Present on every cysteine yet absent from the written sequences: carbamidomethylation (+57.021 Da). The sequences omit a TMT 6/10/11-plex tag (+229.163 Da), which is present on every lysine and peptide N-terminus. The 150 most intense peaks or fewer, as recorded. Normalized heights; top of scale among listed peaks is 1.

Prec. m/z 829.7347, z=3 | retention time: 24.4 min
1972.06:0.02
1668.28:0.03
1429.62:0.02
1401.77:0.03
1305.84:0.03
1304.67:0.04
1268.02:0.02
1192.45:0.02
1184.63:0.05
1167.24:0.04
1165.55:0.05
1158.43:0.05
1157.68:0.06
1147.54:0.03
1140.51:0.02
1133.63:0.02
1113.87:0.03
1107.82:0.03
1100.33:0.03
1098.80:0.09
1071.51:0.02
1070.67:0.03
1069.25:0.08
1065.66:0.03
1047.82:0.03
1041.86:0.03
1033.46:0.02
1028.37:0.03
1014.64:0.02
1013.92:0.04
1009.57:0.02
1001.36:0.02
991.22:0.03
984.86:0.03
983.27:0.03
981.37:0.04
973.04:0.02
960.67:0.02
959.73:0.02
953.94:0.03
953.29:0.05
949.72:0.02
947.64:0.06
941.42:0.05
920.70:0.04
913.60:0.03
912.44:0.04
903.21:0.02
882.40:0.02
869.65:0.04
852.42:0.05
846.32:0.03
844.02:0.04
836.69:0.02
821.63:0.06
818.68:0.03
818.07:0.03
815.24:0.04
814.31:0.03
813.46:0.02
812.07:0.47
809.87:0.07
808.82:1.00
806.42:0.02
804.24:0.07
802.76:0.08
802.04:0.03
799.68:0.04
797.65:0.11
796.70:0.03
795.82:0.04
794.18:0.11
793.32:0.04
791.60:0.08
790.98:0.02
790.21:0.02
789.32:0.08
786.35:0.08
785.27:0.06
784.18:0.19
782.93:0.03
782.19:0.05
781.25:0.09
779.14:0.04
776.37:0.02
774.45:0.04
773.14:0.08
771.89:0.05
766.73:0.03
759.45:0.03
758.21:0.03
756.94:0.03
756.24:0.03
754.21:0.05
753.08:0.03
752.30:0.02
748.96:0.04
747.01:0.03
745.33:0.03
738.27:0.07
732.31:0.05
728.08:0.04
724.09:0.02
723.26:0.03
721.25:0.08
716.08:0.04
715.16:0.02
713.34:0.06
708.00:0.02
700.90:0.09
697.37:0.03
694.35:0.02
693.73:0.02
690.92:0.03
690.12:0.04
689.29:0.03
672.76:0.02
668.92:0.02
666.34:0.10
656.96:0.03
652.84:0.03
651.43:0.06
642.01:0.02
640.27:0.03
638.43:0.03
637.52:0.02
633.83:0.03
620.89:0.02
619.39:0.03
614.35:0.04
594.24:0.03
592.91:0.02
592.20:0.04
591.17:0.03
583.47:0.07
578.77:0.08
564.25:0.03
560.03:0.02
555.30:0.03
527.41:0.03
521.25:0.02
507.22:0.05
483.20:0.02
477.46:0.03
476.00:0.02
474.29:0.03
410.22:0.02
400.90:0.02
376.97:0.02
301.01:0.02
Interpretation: SPISSGSGGSHM(ox)SGTSSSSGMK, 0.99
Modifications: oxidation on M12
Formula: C93[13C]8H169N27[15N]2O39S2
Mass error: +1.6 ppm
Explained intensity: 10%
Bond coverage: 8 of 21
From protein: Mediator of RNA polymerase II transcription subunit 1 (MED1, Q15648)
Protein positions: 1223-1244
Taxon: Homo sapiens
Precursor neutral mass: 2486.182 Da
Assignments: {"527.41": "b3", "564.25": "y3", "614.35": "b4", "651.43": "y4", "652.84": "y11 2+", "721.25": "y12 2+ or y5-NH3", "784.18": "y14-H2O 2+", "912.44": "y7", "913.60": "y7 isotope", "1070.67": "y9", "1071.51": "y9 isotope", "1157.68": "y10", "1304.67": "y11", "1305.84": "y11 isotope"}

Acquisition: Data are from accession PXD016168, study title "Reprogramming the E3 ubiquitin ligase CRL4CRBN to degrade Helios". The sample was taken from Homo sapiens. Sample conditions: run type: fraction series; strain: Jurkat; material: cells; health: T-cell acute lymphoblastic leukemia cell line; time: 4 hours; tmt channels: vehicle (DMSO) x3, ALV1 1 µM, ALV2 1 µM; fraction: 19. Proteolysis was carried out with trypsin. Tandem mass spectra were obtained on Orbitrap Fusion Lumos by means of CID fragmentation. The fragment scans are low resolution (about ±0.5 m/z).